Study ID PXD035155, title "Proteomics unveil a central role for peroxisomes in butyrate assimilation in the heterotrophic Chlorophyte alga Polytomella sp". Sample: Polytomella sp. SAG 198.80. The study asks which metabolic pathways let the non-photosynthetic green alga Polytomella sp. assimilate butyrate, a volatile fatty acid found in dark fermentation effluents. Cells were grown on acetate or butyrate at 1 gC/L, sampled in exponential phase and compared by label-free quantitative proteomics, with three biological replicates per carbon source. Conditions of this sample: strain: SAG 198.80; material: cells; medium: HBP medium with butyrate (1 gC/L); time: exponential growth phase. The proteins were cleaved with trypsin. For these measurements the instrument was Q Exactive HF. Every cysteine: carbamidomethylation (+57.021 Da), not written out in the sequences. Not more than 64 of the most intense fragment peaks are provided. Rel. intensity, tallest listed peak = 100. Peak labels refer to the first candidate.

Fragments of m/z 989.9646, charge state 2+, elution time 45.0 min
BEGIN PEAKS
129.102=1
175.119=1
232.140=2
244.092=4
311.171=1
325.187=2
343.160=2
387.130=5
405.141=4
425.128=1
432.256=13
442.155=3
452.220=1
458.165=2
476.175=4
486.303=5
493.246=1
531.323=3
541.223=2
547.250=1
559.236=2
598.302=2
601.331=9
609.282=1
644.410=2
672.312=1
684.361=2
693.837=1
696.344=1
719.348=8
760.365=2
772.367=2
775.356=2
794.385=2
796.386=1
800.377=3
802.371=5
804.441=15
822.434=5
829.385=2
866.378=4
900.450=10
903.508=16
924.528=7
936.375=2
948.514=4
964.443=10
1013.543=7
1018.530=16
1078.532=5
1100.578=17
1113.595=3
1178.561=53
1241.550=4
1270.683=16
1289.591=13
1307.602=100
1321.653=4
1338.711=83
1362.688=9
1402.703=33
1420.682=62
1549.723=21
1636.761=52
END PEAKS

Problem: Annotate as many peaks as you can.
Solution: y1 (175.12), y2 (232.14), b3 (244.09), b4 (343.16), y4 (432.26), y5 (531.32), b6-H2O (541.22), b6 (559.24), y6 (644.41), b7 (672.31), y7 (804.44), y8 (903.51), y9 (1018.53), y10 (1178.56), y11-H2O (1289.59), y11 (1307.60), y12 (1420.68), y13 (1549.72), y14 (1636.76)

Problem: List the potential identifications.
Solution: {"GGEVSEIECDVCLVSIGR": "99%"}

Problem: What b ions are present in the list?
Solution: b3, b4, b6 and b7.